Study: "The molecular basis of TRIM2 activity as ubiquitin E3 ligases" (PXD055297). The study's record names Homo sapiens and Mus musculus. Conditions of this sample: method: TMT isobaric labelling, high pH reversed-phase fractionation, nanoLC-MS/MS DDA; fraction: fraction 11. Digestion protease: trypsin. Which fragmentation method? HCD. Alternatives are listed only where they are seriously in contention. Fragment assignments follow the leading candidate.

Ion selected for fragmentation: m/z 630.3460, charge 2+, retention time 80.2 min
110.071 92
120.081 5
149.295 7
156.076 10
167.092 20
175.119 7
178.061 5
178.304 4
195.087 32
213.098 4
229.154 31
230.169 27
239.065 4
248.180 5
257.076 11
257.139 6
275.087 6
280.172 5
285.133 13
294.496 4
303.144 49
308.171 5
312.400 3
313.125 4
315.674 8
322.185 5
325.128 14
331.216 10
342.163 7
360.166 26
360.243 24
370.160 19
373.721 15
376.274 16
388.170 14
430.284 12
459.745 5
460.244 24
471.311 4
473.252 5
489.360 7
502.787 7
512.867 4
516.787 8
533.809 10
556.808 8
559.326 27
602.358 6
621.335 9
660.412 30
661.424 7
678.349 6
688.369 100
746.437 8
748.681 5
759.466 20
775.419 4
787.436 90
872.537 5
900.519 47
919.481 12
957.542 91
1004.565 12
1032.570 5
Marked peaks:
b(4)+	688.369
immonium H	110.071
b(7)+	957.542
b(5)+	787.436
y(2)+	303.144
b(6)+	900.519
int(GH)	195.087
cleaved tag	230.169
b(3)+	559.326
y(3)+	360.166
int(GH-CO)	167.092
y(2)-H2O+	285.133
b(2)+	430.284
b(1)+	331.216
parent-H2O++	621.335
int(LGH)	308.171
y(4)+	473.252
immonium F	120.081
Rank 1: (tmt)-TVEEVLGHF (confidence 0.99)
Modifications: a TMT 6/10/11-plex tag on the N-terminus
Precursor mass error: +1.1 ppm
Matched intensity: 60%
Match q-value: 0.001
Neutral mass: 1258.677 Da
Order taken from the database: H8-F9